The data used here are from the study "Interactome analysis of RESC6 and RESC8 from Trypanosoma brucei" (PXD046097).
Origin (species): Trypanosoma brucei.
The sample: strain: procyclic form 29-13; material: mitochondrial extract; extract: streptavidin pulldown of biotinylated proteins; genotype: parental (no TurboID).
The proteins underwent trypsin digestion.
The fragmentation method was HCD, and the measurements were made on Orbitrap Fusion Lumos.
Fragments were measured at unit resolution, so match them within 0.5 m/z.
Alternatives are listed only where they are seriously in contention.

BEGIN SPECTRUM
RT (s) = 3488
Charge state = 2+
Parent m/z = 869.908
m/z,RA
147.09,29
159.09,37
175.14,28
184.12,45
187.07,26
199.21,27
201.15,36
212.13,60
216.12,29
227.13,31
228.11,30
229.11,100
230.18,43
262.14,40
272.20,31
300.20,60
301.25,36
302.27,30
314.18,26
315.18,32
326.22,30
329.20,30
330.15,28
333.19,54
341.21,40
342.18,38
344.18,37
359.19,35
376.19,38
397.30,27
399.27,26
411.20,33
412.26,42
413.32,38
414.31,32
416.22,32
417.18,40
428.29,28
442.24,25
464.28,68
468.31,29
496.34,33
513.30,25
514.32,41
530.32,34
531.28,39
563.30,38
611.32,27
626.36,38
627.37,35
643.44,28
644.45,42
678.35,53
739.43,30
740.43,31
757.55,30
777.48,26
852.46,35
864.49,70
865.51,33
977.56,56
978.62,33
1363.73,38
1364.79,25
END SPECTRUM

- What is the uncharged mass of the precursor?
  Neutral mass = 2 × (m/z − 1.00728) = 1737.801 Da.

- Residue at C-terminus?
  Lysine, written K.

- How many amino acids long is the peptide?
  16 residues in total.

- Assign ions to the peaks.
  147.09 -> y1; 262.14 -> y2; 333.19 -> y3; 464.28 -> y4; 563.30 -> y5; 678.35 -> y6; 777.48 -> y7; 864.49 -> y8; 977.56 -> y9; 1363.73 -> y13; 229.11 -> b2; 376.19 -> b3; 212.13 -> b2-NH3; 359.19 -> b3-NH3; 416.22 -> b4-NH3; 201.15 -> a2; 865.51 -> y8 iso1; 978.62 -> y9 iso1; 1364.79 -> y13 iso1

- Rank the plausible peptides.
  NNFGDDVLSVDVMADK (secure, 99%)

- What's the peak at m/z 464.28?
  m/z 464.28, ion y4, the last 4 residues (MADK), charge 1+.